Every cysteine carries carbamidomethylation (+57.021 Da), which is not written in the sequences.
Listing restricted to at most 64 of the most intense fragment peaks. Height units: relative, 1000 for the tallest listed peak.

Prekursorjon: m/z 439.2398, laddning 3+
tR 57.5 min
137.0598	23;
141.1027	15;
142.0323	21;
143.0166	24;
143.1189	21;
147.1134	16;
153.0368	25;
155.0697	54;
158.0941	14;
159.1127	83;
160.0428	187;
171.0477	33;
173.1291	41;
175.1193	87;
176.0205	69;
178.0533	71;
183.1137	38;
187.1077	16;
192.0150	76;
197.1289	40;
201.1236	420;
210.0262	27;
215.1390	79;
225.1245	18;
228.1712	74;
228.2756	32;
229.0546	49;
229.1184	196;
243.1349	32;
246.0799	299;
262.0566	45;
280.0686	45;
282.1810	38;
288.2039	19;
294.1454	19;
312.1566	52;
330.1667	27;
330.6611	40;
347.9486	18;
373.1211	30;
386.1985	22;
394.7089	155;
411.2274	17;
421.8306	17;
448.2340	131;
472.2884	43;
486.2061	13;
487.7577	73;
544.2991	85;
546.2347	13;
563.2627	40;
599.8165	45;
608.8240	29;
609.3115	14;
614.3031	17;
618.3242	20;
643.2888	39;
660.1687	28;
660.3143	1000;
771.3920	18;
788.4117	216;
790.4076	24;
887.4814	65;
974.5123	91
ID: VELSVKPDCIR [99%]
Monoisotopic mass: 1314.6966 Da; Precursor error: +0.8 ppm; Share of listed intensity explained: 68%; Backbone bonds with an ion: 10 of 10; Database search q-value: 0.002; Precursor neutral mass: 1314.698 Da; Specificity: one end was not made by the enzyme; Order taken from the database: none
Peak annotations: 158.0941 y1-NH3, 159.1127 internal SV-CO, 175.1193 y1, 187.1077 internal SV, 201.1236 a2, 215.1390 internal EL-CO, 225.1245 internal EL-H2O, 228.1712 internal VK, 229.1184 b2, 243.1349 internal EL, 288.2039 y2, 312.1566 internal ELS-H2O, 330.1667 internal ELS, 330.6611 y5^2, 373.1211 internal PDC, 386.1985 y6-NH3^2, 394.7089 y6^2, 411.2274 b4-H2O, 448.2340 y3, 486.2061 internal PDCI, 487.7577 y8^2, 544.2991 y9^2, 546.2347 y4-NH3, 563.2627 y4, 599.8165 y10-H2O^2, 608.8240 y10^2, 643.2888 y5-NH3, 660.3143 y5, 788.4117 y6, 887.4814 y7, 974.5123 y8

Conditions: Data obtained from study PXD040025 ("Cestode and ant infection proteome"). Sample origin: Temnothorax nylanderi. Haemolymph in ammonium bicarbonate, reduced (DTT), alkylated (iodoacetamide), LysC/trypsin digested, C18 StageTip; nanoLC 50 cm C18, 90 min gradient, Orbitrap Exploris 480 Top20 DDA with HCD. Protein digestion was performed with trypsin. Fragmentation: HCD.